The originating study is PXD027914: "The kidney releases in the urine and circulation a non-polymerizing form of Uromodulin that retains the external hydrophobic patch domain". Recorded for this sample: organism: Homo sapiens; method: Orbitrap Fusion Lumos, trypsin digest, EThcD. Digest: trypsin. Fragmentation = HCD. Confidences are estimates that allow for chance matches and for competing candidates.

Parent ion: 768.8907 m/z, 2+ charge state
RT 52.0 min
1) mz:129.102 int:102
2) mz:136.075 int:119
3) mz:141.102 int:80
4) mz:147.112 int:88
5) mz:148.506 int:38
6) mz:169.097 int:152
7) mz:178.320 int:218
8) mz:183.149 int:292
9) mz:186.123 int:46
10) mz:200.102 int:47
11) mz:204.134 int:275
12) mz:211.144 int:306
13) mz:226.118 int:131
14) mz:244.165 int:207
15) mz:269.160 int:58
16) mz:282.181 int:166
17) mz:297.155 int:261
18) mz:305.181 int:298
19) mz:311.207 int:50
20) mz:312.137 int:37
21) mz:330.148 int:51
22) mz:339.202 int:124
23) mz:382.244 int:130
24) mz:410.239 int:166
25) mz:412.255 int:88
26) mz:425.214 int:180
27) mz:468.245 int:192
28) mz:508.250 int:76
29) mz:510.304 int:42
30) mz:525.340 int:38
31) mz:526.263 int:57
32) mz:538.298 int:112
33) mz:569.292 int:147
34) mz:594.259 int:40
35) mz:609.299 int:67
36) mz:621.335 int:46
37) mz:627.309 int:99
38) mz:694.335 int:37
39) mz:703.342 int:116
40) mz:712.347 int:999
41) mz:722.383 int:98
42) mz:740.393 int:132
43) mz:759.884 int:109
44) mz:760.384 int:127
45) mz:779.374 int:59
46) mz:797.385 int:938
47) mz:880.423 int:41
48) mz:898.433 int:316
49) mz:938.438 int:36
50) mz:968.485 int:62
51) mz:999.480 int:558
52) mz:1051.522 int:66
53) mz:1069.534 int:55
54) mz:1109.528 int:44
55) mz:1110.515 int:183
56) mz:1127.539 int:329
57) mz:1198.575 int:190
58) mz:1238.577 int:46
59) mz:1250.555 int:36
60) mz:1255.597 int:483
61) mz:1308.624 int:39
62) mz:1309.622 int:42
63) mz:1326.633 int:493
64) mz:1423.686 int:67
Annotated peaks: 147.112: y1 +K, 204.134: y2 +G, 305.181: y3 +T, 468.245: y4 +Y, 569.292: y5 +T, 797.385: y7 +PM, 898.433: y8 +T, 999.480: y9 +T, 1127.539: y10 +Q, 1198.575: y11 +A, 1255.597: y12 +G, 1326.633: y13 +A, 1423.686: y14 +P, 712.347: y14++, 211.144: b2 +LP, 282.181: b3 +A, 339.202: b4 +G, 410.239: b5 +A, 538.298: b6 +Q, 740.393: b8 +TT, 968.485: b10 +PM, 1069.534: b11 +T, 129.102: y1-H2O, 186.123: y2-H2O, 779.374: y7-H2O, 880.423: y8-H2O, 1109.528: y10-H2O, 1110.515: y10-NH3, 1238.577: y12-NH3, 1308.624: y13-H2O, 703.342: y14-H2O++, 621.335: b7-H2O, 722.383: b8-H2O, 1051.522: b11-H2O, 183.149: a2, 311.207: a4, 382.244: a5, 510.304: a6, 759.884: precursor-H2O++, 141.102: internal PA-CO, 169.097: internal PA, 200.102: internal AQ, 226.118: internal PAG, 297.155: internal PAGA, 312.137: internal TPM-H2O, 330.148: internal TPM, 425.214: internal PAGAQ, 526.263: internal PAGAQT, 594.259: internal PMTYT, 136.075: Imm-Y, 760.384: precursor-H2O++ iso1, 1309.622: y13-H2O iso1
Leading candidate: LPAGAQTTPMTYTGK - confident
Modified residues: none; Chemical formula: C67H109N17O22S; Calculated mass: 1535.7654 Da; Measured neutral mass: 1535.767 Da